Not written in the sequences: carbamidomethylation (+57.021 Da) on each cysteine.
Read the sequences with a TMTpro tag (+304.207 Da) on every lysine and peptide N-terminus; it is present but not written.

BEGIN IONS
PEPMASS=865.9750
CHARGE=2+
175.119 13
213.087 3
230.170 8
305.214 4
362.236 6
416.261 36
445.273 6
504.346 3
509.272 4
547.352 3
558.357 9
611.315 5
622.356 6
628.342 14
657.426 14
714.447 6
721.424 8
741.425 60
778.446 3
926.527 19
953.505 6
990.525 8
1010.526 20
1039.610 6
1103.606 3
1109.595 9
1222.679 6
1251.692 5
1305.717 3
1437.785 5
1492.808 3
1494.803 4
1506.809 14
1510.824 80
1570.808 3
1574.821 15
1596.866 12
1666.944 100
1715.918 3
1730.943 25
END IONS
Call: GM[+15.9949]LVGPDIPDIQR
Match probability: 99%
Formula: C69[13C]7H128N18[15N]2O23S; Calculated mass: 1729.9357 Da; Bond coverage: 9 of 12; Protein: Nebulette isoform X1 (NEBL, A0A9F2NVJ8); Measured neutral mass: 1729.935 Da
Explained peaks: 175.119 y1, 305.214 tag ion, 362.236 b1, 416.261 y3, 445.273 b2-CH4SO, 509.272 b2, 558.357 b3-CH4SO, 611.315 y5-NH3, 622.356 b3, 628.342 y5, 657.426 b4-CH4SO, 714.447 b5-CH4SO, 721.424 b4, 741.425 y6, 778.446 b5, 926.527 b7-CH4SO, 953.505 y8, 990.525 b7, 1010.526 y9, 1039.610 b8-CH4SO, 1103.606 b8, 1109.595 y10, 1222.679 y11, 1251.692 b10-CH4SO, 1305.717 y12-CH4SO, 1730.943 prec

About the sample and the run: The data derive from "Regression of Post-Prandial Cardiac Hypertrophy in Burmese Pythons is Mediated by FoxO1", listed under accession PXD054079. Species sampled: Python bivittatus. Conditions of this sample: material: heart ventricle tissue; mixed: pooled feeding timepoints (TMT multiplex). Proteolysis: trypsin. Instrument for these spectra: Q Exactive HF-X. Processing: isotope clusters collapsed and converted to charge 1; other peaks left as measured.